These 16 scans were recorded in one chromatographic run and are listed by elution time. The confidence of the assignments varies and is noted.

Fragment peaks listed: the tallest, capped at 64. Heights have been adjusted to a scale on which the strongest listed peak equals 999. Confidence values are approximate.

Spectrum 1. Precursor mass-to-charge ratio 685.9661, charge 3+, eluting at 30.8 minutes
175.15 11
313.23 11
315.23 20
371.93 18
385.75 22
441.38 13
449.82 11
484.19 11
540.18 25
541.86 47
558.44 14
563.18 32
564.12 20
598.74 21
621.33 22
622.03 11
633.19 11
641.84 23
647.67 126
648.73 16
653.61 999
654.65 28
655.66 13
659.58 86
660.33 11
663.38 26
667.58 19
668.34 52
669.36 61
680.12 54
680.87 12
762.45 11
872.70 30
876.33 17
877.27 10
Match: RRPSGSEQS[Phospho]DNESVQSGR [favoured] or RRPS[Phospho]GSEQSDNESVQSGR [outside chance] or RRPSGS[Phospho]EQSDNESVQSGR [outside chance]
The peaks do not settle the modification site.
Matched peaks, assuming the first: {"b7²⁺": 385.75, "b10-H3PO4²⁺": 541.86, "b11-H3PO4²⁺": 598.74, "b11²⁺": 647.67, "prec-H3PO4³⁺": 653.61, "y12-H3PO4²⁺": 659.58, "b12-H3PO4²⁺": 663.38, "prec-H2O³⁺": 680.12, "y16²⁺": 872.70}

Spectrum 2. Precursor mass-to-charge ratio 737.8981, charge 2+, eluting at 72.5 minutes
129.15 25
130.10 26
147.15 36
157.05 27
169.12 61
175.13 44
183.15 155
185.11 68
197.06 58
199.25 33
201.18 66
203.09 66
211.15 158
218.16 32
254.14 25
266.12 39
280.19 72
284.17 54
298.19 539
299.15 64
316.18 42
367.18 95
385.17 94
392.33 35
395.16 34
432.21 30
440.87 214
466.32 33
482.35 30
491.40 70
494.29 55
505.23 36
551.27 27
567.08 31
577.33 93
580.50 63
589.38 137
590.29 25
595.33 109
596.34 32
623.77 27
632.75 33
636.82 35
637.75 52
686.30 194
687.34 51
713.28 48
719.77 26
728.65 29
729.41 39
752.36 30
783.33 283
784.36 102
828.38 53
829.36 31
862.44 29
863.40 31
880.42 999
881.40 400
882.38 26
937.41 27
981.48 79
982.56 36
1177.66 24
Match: PLSPVTPPPPNSGSK [secure]
Intensity explained: 73% | Cleavages seen: 8 of 14
Matched peaks: {"y1-H2O": 129.15, "y1-NH3": 130.10, "y1": 147.15, "a2": 183.15, "b2": 211.15, "b3-H2O": 280.19, "b3": 298.19, "a4": 367.18, "y8²⁺": 392.33, "b4": 395.16, "y9²⁺": 440.87, "a5": 466.32, "b5": 494.29, "b6-H2O": 577.33, "y6 or y12²⁺": 589.38, "b6": 595.33, "b6 isotope": 596.34, "y7": 686.30, "y7 isotope": 687.34, "y8": 783.33, "y8 isotope": 784.36, "y9-H2O": 862.44, "y9-NH3": 863.40, "y9": 880.42, "y9 isotope": 881.40, "y10": 981.48, "y10 isotope": 982.56, "y12": 1177.66}

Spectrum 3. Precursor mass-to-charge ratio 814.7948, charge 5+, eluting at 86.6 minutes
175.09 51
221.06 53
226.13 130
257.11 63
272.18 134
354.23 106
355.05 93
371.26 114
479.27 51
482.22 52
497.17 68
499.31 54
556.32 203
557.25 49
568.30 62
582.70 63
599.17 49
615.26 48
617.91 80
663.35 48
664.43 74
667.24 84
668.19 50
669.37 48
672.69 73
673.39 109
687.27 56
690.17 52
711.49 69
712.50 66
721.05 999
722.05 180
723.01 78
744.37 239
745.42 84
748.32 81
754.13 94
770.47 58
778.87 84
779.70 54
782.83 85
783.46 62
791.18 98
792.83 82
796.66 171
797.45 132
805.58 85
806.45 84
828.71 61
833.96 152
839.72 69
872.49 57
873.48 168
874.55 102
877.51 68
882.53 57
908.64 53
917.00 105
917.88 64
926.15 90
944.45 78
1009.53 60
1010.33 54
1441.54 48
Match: QYEGPLHHYRPQQESPSPQQQLPPSSQAEGMGQVPR as its M+1 isotope [probable]
Intensity explained: 41% | Cleavages seen: 11 of 35
Matched peaks: {"y1": 175.09, "y2": 272.18, "y3-NH3": 354.23, "y3": 371.26, "y4": 499.31, "y5": 556.32, "y6": 687.27, "y14²⁺": 721.05, "y7": 744.37, "y7 isotope": 745.42, "b12²⁺ or b19³⁺": 754.13, "y8": 873.48, "y8 isotope": 874.55, "b14²⁺": 882.53, "b15²⁺": 926.15}

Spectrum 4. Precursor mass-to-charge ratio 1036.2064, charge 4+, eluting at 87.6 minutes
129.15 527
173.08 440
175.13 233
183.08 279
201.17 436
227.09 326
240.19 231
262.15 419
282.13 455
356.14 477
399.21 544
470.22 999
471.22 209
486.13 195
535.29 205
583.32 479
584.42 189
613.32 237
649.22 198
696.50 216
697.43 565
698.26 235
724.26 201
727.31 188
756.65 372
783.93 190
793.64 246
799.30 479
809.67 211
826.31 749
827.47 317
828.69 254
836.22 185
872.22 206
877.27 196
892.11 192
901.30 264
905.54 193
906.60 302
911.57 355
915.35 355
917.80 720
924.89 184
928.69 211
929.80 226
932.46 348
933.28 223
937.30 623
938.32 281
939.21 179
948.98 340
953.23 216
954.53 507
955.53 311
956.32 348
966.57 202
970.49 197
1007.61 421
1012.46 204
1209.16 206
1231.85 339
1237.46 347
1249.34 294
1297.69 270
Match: VTVSS[Phospho]DHEEVDNPEEKPEEEKEEVIDDQENLAHSR [uncertain] or VTVS[Phospho]SDHEEVDNPEEKPEEEKEEVIDDQENLAHSR [uncertain]
The peaks do not settle the modification site.
Matched peaks, assuming the first: {"a2": 173.08, "y1": 175.13, "b2-H2O": 183.08, "b2": 201.17, "y2": 262.15, "y3": 399.21, "y4": 470.22, "y4 isotope": 471.22, "y9²⁺": 535.29, "y5": 583.32, "y5 isotope": 584.42, "y11²⁺": 649.22, "b13-H3PO4²⁺": 696.50, "y6": 697.43, "y6 isotope": 698.26, "y18³⁺": 724.26, "y19³⁺": 756.65, "y20³⁺": 799.30, "y7": 826.31, "y7 isotope": 827.47, "y15²⁺": 892.11, "y23³⁺": 917.80, "y8": 954.53, "y8 isotope": 955.53, "y11": 1297.69}

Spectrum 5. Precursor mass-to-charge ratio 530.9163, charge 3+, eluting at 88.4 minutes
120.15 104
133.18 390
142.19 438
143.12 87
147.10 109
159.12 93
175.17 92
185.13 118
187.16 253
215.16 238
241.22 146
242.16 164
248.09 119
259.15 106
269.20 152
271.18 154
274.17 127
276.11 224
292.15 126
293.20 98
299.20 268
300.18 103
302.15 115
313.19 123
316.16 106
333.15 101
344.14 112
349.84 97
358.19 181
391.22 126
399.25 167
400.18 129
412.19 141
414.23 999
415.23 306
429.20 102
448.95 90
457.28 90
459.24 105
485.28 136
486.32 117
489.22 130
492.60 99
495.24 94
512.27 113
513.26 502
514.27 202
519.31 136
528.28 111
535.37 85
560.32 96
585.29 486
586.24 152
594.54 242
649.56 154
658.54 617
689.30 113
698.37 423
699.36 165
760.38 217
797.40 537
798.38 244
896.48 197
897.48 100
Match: DC[Carbamidomethyl]GATW[Trp->Kynurenin]VVLGHSER [probable]
Intensity explained: 35% | Cleavages seen: 10 of 13
Matched peaks: {"y1": 175.17, "a2": 248.09, "b2": 276.11, "b3": 333.15, "y6²⁺": 349.84, "y3": 391.22, "y7²⁺": 399.25, "y8²⁺": 448.95, "y4": 528.28, "y5": 585.29, "y5 isotope": 586.24, "y10²⁺": 594.54, "y12²⁺": 658.54, "y6": 698.37, "y6 isotope": 699.36, "y7": 797.40, "y7 isotope": 798.38, "y8": 896.48, "y8 isotope": 897.48}

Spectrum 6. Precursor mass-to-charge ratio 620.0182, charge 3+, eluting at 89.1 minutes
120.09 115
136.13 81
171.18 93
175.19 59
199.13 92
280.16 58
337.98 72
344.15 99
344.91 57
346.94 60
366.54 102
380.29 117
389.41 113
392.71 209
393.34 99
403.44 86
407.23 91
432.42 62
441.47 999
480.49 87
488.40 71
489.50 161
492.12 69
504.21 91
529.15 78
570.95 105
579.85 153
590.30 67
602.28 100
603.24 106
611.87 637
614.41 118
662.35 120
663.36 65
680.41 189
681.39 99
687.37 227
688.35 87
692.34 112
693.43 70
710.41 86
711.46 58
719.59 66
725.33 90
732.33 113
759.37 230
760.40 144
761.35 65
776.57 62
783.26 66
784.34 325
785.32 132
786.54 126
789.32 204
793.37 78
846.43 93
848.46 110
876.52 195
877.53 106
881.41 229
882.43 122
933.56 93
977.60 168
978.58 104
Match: LLRPLSPVTPPPPN[Deamidated]SGSK [favoured]
Matched peaks: {"a2": 199.13, "y7²⁺": 344.15, "b7²⁺": 389.41, "y8²⁺": 392.71, "y9-H2O²⁺": 432.42, "y9²⁺": 441.47, "b9²⁺": 489.50, "y6": 590.30, "b6": 680.41, "b6 isotope": 681.39, "y7": 687.37, "y7 isotope": 688.35, "y8": 784.34, "y8 isotope": 785.32, "b8": 876.52, "b8 isotope": 877.53, "y9": 881.41, "y9 isotope": 882.43, "b9": 977.60, "b9 isotope": 978.58}

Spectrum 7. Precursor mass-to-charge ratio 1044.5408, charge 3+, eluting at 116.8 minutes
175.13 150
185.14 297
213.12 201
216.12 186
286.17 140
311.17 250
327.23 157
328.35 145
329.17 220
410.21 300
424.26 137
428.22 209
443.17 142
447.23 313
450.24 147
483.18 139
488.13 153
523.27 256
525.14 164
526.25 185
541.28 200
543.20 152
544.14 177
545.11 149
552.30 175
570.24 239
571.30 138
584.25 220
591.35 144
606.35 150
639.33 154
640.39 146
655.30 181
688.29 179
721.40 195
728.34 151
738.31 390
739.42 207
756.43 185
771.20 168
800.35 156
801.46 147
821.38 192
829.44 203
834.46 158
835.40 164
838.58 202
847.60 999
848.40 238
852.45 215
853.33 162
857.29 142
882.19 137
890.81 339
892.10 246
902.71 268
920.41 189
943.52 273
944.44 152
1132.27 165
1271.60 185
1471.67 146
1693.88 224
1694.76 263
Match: LVNTLNTIPSLGQSPGPVVVSN[Deamidated]NSSAHGSQR [uncertain] or LVNTLNTIPSLGQSPGPVVVSNN[Deamidated]SSAHGSQR [uncertain]
The peaks do not settle the modification site.
Matched peaks, assuming the first: {"y1": 175.13, "a2": 185.14, "b2": 213.12, "y2-NH3": 286.17, "b3": 327.23, "b4-H2O": 410.21, "b4": 428.22, "y4": 447.23, "b5-H2O": 523.27, "b5": 541.28, "y5": 584.25, "y6": 655.30, "b7-H2O": 738.31, "b7": 756.43, "y8": 829.44, "y17-H2O²⁺": 838.58, "y17²⁺": 847.60, "b8-NH3": 852.45, "y18²⁺": 890.81, "y9": 943.52, "y9 isotope": 944.44, "y23²⁺": 1132.27, "y17": 1693.88, "y17 isotope": 1694.76}

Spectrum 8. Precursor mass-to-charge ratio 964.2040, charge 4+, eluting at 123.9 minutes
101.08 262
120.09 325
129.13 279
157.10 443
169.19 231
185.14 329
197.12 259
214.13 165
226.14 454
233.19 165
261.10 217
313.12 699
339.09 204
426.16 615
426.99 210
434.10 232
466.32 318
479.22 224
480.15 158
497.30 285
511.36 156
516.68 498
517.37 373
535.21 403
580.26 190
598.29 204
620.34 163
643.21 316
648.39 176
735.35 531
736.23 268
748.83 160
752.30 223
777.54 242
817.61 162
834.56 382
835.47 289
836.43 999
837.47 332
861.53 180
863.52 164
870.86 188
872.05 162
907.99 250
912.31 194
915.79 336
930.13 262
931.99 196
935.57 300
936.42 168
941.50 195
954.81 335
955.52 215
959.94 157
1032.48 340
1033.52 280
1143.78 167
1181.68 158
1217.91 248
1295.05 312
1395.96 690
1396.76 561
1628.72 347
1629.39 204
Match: SPQLATPGSSHPGEEEC[Carbamidomethyl]RN[Deamidated]GYSLMFSPVTSLTTASR as its M+1 isotope [probable] or SPQLATPGSSHPGEEEC[Carbamidomethyl]RNGYSLMFSPVTSLTTASR as its M+2 isotope [outside chance]
Deamidation and a 13C precursor both add about 1 Da.
Intensity explained: 51% | Cleavages seen: 15 of 35
Matched peaks, assuming the first: {"imm(F)": 120.09, "a2 or y1-H2O": 157.10, "b2": 185.14, "b3": 313.12, "b4": 426.16, "b4 isotope": 426.99, "y4": 434.10, "b5-H2O": 479.22, "b5": 497.30, "y10²⁺": 516.68, "y5": 535.21, "b6-H2O": 580.26, "b6": 598.29, "y6": 648.39, "y7": 735.35, "y7 isotope": 736.23, "b8": 752.30, "y8": 836.43, "y8 isotope": 837.47, "b25³⁺": 912.31, "y9": 935.57, "y9 isotope": 936.42, "y10": 1032.48, "y10 isotope": 1033.52, "y25²⁺": 1395.96, "y30²⁺": 1628.72}

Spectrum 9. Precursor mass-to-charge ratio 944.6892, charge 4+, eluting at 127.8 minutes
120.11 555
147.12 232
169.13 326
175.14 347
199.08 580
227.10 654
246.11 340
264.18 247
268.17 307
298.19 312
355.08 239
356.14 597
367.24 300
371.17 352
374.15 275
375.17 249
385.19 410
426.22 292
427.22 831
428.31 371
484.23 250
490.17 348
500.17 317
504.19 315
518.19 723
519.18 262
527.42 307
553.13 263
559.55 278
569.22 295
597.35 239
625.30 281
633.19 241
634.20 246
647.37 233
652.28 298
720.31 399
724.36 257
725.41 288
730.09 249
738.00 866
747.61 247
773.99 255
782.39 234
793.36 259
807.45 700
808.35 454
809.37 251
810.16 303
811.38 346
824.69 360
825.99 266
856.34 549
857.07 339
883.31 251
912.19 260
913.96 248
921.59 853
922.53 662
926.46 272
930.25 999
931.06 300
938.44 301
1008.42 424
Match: GSPEFPAQETPTTFPEEAPTVSPAVAQSNSSEEEAR as its M+1 isotope [probable]
Intensity explained: 32% | Cleavages seen: 12 of 35
Matched peaks: {"imm(F)": 120.11, "y1": 175.14, "y2": 246.11, "b4": 371.17, "y3": 375.17, "y4": 504.19, "b5": 518.19, "b5 isotope": 519.18, "b6-H2O": 597.35, "y5": 633.19, "y6": 720.31, "y14²⁺": 738.00, "y7": 807.45, "y7 isotope": 808.35, "b9-NH3": 926.46, "y18²⁺": 930.25, "y9": 1008.42}

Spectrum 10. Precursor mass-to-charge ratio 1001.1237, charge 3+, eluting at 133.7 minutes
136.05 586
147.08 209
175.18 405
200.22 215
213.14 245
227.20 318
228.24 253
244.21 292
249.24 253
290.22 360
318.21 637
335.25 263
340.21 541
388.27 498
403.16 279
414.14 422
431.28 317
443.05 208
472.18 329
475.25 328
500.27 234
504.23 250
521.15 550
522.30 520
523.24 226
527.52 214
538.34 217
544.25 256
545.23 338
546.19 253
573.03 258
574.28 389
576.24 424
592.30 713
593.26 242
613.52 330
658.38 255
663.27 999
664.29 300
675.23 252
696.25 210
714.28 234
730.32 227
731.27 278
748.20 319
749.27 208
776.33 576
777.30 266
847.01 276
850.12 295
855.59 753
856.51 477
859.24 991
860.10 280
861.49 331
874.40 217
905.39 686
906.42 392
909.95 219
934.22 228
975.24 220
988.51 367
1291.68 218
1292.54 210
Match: YIHC[Carbamidomethyl]SSPDTTEPGYINIM[Oxidation]ELAASVC[Carbamidomethyl]R as its M+1 isotope [secure]
Intensity explained: 39% | Cleavages seen: 12 of 25
Matched peaks: {"imm(Y)": 136.05, "y1": 175.18, "b3": 414.14, "y4-NH3": 504.23, "y4": 521.15, "b4": 574.28, "y5": 592.30, "y5 isotope": 593.26, "y6": 663.27, "y6 isotope": 664.29, "b13-H2O²⁺": 714.28, "b6-H2O": 730.32, "b6": 748.20, "y7": 776.33, "y7 isotope": 777.30, "y15²⁺": 855.59, "b15²⁺": 861.49, "y8": 905.39, "y8 isotope": 906.42, "b17²⁺": 975.24}

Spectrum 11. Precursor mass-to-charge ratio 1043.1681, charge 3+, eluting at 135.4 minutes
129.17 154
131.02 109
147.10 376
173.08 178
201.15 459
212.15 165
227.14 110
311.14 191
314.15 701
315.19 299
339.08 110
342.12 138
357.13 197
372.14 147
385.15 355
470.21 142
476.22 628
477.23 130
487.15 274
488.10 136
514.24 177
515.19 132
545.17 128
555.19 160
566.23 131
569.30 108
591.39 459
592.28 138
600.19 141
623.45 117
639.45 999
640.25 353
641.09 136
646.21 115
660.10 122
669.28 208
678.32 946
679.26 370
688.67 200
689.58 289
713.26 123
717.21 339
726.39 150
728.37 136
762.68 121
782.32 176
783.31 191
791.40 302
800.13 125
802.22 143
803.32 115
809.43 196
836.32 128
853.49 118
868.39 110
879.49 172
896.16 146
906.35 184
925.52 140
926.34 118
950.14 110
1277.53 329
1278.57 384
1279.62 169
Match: AELAPVNTEGALLDNGSVVPNC[Carbamidomethyl]DISN[Deamidated]GGSQK [probable]
Intensity explained: 48% | Cleavages seen: 12 of 30
Matched peaks: {"y1": 147.10, "a2": 173.08, "b2": 201.15, "b3": 314.15, "b4": 385.15, "y5": 476.22, "y5 isotope": 477.23, "y6": 591.39, "y6 isotope": 592.28, "y12²⁺": 639.45, "y7": 678.32, "y7 isotope": 679.26, "y15²⁺": 782.32, "b16²⁺": 783.31, "y8": 791.40, "y9": 906.35, "b9": 925.52, "y12": 1277.53}

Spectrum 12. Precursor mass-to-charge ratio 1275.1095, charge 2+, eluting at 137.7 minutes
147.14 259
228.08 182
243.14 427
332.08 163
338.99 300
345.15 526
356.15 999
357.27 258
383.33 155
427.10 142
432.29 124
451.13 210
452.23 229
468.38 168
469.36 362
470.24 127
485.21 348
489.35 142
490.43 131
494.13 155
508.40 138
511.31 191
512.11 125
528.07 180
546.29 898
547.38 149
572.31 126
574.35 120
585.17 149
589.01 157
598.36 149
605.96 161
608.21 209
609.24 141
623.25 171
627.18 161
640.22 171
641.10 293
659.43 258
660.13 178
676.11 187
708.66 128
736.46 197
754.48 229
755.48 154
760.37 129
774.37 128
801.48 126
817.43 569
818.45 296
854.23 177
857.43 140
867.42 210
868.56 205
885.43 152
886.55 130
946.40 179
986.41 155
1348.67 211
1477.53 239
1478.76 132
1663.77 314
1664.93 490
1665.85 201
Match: LNQLESSLWEEASDEGTLGGSPTK as its M+1 isotope [secure]
Intensity explained: 50% | Cleavages seen: 16 of 23
Matched peaks: {"y1": 147.14, "b2": 228.08, "y3": 345.15, "b3": 356.15, "b3 isotope": 357.27, "y4": 432.29, "b4-NH3": 452.23, "b4": 469.36, "b4 isotope": 470.24, "y5": 489.35, "y6": 546.29, "y6 isotope": 547.38, "b5": 598.36, "y7": 659.43, "b7-H2O": 754.48, "y8": 760.37, "y9": 817.43, "y9 isotope": 818.45, "a8": 857.43, "b8-H2O": 867.42, "b8": 885.43, "y10": 946.40, "y14": 1348.67, "y15": 1477.53, "y16": 1663.77}

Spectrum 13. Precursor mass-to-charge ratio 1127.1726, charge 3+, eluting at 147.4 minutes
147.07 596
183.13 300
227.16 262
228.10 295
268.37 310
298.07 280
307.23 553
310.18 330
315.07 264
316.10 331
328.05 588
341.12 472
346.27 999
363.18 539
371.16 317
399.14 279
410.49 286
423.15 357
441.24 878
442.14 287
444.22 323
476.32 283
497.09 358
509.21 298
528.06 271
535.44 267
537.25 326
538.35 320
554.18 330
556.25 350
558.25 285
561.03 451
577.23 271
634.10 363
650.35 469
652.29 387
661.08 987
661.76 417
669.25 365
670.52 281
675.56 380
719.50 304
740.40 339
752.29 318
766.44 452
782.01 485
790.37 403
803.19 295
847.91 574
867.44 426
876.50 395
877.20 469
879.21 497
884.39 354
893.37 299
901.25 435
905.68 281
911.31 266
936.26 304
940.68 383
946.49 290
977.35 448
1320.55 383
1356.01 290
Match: EDTIPIPSLTSC[Carbamidomethyl]TETSDPLPTNENDDDIC[Carbamidomethyl]K as its M+2 isotope [probable]
Intensity explained: 23% | Cleavages seen: 10 of 29
Matched peaks: {"y1": 147.07, "b2-H2O": 227.16, "b2-NH3": 228.10, "y4²⁺": 268.37, "y2": 307.23, "b3": 346.27, "y4": 535.44, "b5": 556.25, "y5": 650.35, "b6": 669.25, "b7": 766.44, "y7": 879.21, "y11": 1320.55}

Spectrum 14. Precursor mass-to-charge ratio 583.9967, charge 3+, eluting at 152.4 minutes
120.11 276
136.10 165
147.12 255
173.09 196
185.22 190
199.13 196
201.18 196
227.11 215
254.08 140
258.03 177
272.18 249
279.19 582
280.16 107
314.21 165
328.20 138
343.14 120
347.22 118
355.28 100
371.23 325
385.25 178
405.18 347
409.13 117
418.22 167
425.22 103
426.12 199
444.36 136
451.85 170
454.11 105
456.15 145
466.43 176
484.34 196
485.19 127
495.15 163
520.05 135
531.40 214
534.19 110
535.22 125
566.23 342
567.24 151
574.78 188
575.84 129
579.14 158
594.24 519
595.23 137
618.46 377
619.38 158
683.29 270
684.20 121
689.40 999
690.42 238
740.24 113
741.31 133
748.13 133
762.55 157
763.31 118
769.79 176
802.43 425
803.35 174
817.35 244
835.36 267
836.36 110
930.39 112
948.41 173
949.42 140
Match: N[Deamidated]HEIVPGSLIASIASLK [probable]
Intensity explained: 36% | Cleavages seen: 9 of 16
Matched peaks: {"y1": 147.12, "y3": 347.22, "y4": 418.22, "b4": 495.15, "y5 or b10²⁺": 531.40, "y12²⁺": 579.14, "b5": 594.24, "b5 isotope": 595.23, "y6": 618.46, "y6 isotope": 619.38, "y7": 689.40, "y7 isotope": 690.42, "b16²⁺ or y8": 802.43, "b8-H2O": 817.35, "b8": 835.36, "b8 isotope": 836.36, "b9": 948.41}

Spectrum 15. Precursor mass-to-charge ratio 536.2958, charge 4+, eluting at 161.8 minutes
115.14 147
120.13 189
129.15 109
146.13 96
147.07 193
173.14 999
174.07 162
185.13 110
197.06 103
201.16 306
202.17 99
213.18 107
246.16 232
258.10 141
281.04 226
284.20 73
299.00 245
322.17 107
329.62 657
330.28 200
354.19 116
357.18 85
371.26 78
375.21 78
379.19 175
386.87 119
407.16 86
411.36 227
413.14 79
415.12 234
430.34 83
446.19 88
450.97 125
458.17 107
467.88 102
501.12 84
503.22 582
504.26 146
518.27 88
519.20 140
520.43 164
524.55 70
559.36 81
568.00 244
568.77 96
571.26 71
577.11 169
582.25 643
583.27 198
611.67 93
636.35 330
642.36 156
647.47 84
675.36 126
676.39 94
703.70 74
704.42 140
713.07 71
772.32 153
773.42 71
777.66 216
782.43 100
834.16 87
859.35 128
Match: SLQELFLAHILSPW[Trp->Kynurenin]GAEVK [probable]
Intensity explained: 34% | Cleavages seen: 10 of 18
Matched peaks: {"imm(F)": 120.13, "y1": 147.07, "a2": 173.14, "b2": 201.16, "y2": 246.16, "y3-H2O": 357.18, "y3": 375.21, "y4": 446.19, "b4": 458.17, "y5": 503.22, "y5 isotope": 504.26, "b9²⁺": 520.43, "y14³⁺": 524.55, "b10-H2O²⁺": 568.00, "b5": 571.26, "y6-H2O": 675.36, "y13²⁺": 713.07}

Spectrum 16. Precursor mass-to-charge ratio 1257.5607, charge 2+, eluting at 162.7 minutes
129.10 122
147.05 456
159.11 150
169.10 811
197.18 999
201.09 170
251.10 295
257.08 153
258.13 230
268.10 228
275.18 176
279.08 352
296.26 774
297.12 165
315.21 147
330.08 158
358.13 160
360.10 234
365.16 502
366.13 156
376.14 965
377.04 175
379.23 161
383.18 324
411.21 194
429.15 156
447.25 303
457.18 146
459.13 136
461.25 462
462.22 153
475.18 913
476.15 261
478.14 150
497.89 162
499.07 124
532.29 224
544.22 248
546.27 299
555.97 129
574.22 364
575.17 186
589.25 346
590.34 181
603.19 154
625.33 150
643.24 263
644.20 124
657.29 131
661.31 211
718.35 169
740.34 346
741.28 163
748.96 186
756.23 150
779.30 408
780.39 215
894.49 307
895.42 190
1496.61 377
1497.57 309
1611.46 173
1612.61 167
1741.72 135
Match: DYPVVSIEDPFDQDDW[Trp->Kynurenin]GAWQK [probable]
Intensity explained: 55% | Cleavages seen: 13 of 20
Matched peaks: {"y1-H2O": 129.10, "y1": 147.05, "imm(W)": 159.11, "a2": 251.10, "y2-H2O": 257.08, "y2-NH3": 258.13, "y2": 275.18, "b2": 279.08, "b3-H2O": 358.13, "b3": 376.14, "b3 isotope": 377.04, "a4": 447.25, "b4-H2O": 457.18, "y3": 461.25, "y3 isotope": 462.22, "b4": 475.18, "b4 isotope": 476.15, "y4": 532.29, "a5": 546.27, "b5": 574.22, "b5 isotope": 575.17, "y5": 589.25, "b6-H2O": 643.24, "b6-H2O isotope": 644.20, "b6": 661.31, "y12²⁺": 748.96, "b7-H2O": 756.23, "y6": 779.30, "y6 isotope": 780.39, "y7": 894.49, "y7 isotope": 895.42, "y12": 1496.61, "y12 isotope": 1497.57}

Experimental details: The proteins had been digested by trypsin. Peptides were fragmented with HCD. Low-resolution MS/MS; allow 0.5 m/z on fragment masses.